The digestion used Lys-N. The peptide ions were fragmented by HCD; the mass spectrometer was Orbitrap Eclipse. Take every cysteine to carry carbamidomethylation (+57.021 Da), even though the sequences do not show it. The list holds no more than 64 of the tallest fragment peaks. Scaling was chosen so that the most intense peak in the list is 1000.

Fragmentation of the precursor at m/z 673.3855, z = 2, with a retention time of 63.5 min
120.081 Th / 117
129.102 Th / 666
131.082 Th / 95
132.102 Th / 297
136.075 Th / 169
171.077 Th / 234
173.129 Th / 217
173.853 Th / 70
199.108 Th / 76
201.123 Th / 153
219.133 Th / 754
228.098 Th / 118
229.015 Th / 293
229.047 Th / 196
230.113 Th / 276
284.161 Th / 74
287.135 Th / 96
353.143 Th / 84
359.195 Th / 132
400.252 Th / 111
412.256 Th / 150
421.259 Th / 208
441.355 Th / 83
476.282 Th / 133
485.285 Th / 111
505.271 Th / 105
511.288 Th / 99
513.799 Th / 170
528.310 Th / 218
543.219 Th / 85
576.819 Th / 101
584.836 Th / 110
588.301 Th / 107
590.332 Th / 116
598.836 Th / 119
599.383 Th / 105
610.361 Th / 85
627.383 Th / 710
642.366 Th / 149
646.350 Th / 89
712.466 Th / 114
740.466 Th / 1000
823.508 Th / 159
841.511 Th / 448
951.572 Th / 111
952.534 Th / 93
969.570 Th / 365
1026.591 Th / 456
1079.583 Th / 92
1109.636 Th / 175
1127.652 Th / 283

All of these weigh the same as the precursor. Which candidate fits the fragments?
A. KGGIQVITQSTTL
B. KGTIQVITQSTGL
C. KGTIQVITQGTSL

C

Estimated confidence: 0.99
Labelled peaks: 132.102 is y1 +L | 219.133 is y2 +S | 400.252 is b4 | 528.310 is b5 +Q | 627.383 is b6 +V | 740.466 is b7 +I | 841.511 is b8 +T | 421.259 is b8^2 | 969.570 is b9 +Q | 485.285 is b9^2 | 1026.591 is b10 +G | 513.799 is b10^2 | 1127.652 is b11 +T | 201.123 is y2-H2O | 359.195 is y4-H2O | 588.301 is y6-H2O | 511.288 is b5-NH3 | 610.361 is b6-NH3 | 823.508 is b8-H2O | 412.256 is b8-H2O^2 | 951.572 is b9-H2O | 952.534 is b9-NH3 | 476.282 is b9-H2O^2 | 1109.636 is b11-H2O | 598.836 is b12-H2O^2 | 599.383 is a6 | 712.466 is a7 | 230.113 is int TQ | 287.135 is int TQG